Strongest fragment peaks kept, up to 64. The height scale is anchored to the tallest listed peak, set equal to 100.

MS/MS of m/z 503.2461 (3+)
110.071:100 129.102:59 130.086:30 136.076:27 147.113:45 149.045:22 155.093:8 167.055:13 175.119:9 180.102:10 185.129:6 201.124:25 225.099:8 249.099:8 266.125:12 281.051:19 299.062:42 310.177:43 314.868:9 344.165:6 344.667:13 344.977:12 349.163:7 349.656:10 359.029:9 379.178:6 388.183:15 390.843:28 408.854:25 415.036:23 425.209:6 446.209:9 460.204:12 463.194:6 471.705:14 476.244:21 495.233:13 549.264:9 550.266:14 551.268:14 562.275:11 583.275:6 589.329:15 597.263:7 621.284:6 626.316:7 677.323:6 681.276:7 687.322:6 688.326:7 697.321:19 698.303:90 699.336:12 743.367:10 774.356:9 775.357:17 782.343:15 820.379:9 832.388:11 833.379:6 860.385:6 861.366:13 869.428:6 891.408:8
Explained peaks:
147.113 → y1 +K
476.244 → y5
589.329 → y6 +L
266.125 → b2 +HQ
597.263 → b5 +TTE
782.343 → b7 +AN
460.204 → b8^2 +H
129.102 → y1-H2O
130.086 → y1-NH3
562.275 → y11-H2O^2
677.323 → y13-NH3^2
249.099 → b2-NH3
349.163 → b3-H2O
110.071 → Imm-H
Suggested sequence: HQTTEANHLSGGQK (probable)
Modifications: none | Precursor mass error: -0.7 ppm | Protein match: ATP-binding cassette domain-containing protein (GQ588_09165, A0A857DHH1) | Location: 150-163 | Measured neutral mass: 1506.716 Da | Residues whose order the peaks leave open: H1-Q2, T3-E5, A6-N7, S10-Q13
Probably mixed in: RHMGTNYK [z=2] - y2 310.177, b3 425.209, b5 583.275, b6 697.321, b7 860.385

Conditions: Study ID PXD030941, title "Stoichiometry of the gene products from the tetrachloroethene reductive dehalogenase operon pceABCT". The sample was prepared from Dehalobacter restrictus. The sample was digested using trypsin. Instrument used: Orbitrap Exploris 480. Fragmentation used: HCD.